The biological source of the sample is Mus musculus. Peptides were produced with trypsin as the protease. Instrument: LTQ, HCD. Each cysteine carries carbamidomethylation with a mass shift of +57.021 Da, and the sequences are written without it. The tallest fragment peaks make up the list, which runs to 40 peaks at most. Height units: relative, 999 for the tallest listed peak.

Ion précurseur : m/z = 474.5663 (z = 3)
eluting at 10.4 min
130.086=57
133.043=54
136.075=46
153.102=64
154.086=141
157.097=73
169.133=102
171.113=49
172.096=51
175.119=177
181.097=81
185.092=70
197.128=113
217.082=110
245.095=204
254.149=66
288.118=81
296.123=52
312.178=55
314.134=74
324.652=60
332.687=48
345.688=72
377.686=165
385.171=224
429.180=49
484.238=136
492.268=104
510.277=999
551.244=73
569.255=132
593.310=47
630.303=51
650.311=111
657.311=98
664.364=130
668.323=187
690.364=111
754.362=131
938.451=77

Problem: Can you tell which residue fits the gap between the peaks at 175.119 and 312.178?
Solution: The match is histidine (H): gap 137.059, residue mass 137.059.

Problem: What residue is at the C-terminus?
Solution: Arginine, symbol R.

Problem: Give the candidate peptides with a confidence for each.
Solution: VPSEAPSPM(ox)PTHR
Confidence: 99%
Could also be: none

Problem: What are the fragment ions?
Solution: 175.119 y1; 312.178 y2; 510.277 y4; 657.311 y5; 754.362 y6; 377.686 y6^2; 938.451 y8; 197.128 b2; 484.238 b5; 668.323 b7; 492.268 y4-H2O; 593.310 y5-CH4SO; 690.364 y6-CH4SO; 345.688 y6-CH4SO^2; 650.311 b7-H2O; 169.133 a2; 157.097 int. PS-CO; 185.092 int. PS; 217.082 int. SE; 245.095 int. PM(ox); 288.118 int. SEA; 296.123 int. PSE-H2O; 314.134 int. PSE; 385.171 int. PSEA; 429.180 int. PSPM(ox); 569.255 int. PSEAPS